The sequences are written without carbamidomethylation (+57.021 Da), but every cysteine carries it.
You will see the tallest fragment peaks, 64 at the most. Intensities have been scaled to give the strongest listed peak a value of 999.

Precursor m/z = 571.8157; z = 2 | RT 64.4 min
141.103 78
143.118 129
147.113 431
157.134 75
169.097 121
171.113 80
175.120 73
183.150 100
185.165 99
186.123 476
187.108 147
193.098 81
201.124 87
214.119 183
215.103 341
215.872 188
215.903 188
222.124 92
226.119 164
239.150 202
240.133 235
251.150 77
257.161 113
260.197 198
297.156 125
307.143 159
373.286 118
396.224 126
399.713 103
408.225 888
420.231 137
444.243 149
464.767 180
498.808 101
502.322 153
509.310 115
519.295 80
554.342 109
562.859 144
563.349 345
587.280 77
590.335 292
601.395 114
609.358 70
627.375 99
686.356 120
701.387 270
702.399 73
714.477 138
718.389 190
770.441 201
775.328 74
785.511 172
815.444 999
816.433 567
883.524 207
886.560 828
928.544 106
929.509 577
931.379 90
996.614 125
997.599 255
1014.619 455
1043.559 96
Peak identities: 147.113 [y1+ +K], 307.143 [y2+ +C], 420.231 [y3+ +L], 519.295 [y4+ +V], 590.335 [y5+ +A], 718.389 [y6+ +Q], 815.444 [y7+ +P], 408.225 [y7++], 464.767 [y8++ +L], 1043.559 [y9+ +D], 215.103 [b2+ +VD], 399.713 [y7-NH3++], 187.108 [a2+], 297.156 [internal PQA], 396.224 [internal PQAV], 509.310 [internal PQAVL]
Putative IDs:
* VDLPQAVLCK: secure
Modifications: only the fixed ones
Calculated mass: 1141.6165 Da
Matched intensity: 33%
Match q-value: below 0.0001
Species: Bos taurus
Precursor neutral mass: 1141.617 Da

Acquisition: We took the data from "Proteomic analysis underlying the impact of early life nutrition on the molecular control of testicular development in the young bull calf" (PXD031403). This sample is of Bos taurus origin. Sample conditions: material: testes parenchyma. Peptides were produced with trypsin as the protease. Precursors were fragmented using HCD; instrument: Q Exactive.